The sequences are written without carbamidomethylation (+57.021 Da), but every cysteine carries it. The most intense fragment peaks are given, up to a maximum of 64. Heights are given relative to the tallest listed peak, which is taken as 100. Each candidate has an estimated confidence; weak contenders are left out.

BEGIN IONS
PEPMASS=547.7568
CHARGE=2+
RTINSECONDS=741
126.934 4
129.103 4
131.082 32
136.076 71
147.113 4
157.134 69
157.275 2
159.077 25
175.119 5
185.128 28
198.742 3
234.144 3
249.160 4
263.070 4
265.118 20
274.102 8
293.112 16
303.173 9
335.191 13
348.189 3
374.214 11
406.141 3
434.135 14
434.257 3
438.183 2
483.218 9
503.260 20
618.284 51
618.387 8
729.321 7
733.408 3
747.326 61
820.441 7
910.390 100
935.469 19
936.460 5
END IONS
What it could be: {"ALYEDEAQR": "fairly confident"}
Molecular formula: C46H71N13O18 | Calculated monoisotopic mass: 1093.5040 Da | Precursor mass error: -4.5 ppm | Matched intensity: 71% | Backbone bonds with an ion: 6 of 8 | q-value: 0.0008 | Neutral mass: 1093.499 Da | Order not shown by the fragments: A1-L2, A7-Q8
Ions assigned: 175.119 -> y(1)+ | 374.214 -> y(3)+ | 503.260 -> y(4)+ | 618.284 -> y(5)+ | 747.326 -> y(6)+ | 910.390 -> y(7)+ | 185.128 -> b(2)+ | 348.189 -> b(3)+ | 729.321 -> y(6)-H2O+ | 157.134 -> a(2)+ | 265.118 -> internal YE-CO | 293.112 -> internal YE | 136.076 -> imm. Y

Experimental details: Digestion: trypsin. The peptide ions were fragmented by HCD.